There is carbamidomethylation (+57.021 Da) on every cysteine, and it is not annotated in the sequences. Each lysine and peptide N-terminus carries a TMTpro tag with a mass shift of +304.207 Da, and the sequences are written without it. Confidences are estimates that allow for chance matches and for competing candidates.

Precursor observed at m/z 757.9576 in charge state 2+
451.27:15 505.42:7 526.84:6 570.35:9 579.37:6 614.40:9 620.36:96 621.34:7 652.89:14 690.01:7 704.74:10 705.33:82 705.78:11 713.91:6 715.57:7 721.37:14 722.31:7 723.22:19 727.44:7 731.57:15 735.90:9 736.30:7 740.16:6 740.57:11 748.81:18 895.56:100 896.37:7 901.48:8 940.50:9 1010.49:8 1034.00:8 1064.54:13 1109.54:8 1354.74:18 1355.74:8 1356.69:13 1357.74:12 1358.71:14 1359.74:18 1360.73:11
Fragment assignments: y1 451.27 | b2 505.42 | y2 614.40 | b3 620.36 | b3 iso1 621.34 | y3 727.44 | p-H2O++ 748.81 | y5 895.56 | y5 iso1 896.37 | b6 901.48 | y6 1010.49 | b7 1064.54 | y7 1109.54
Potential peptides:
1. TVDPALYK: 99%
Elemental formula: C58[13C]14H117N11[15N]4O19 | Calculated monoisotopic mass: 1513.9001 Da | Precursor error: +0.3 ppm | Explained intensity: 46% | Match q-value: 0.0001 | Measured neutral mass: 1513.901 Da | Residues the ladder does not order: P4-A5

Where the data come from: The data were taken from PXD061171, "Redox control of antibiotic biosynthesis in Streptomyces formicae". Origin (species): Streptomyces formicae. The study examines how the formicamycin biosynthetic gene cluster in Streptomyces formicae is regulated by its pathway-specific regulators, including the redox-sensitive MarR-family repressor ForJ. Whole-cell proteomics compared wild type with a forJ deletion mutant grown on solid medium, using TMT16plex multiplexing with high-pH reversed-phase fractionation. Proteins were subjected to digestion with trypsin. MS2 spectra: CID, acquired on Orbitrap Eclipse. Fragment masses are of low resolution, good to about 0.5 m/z.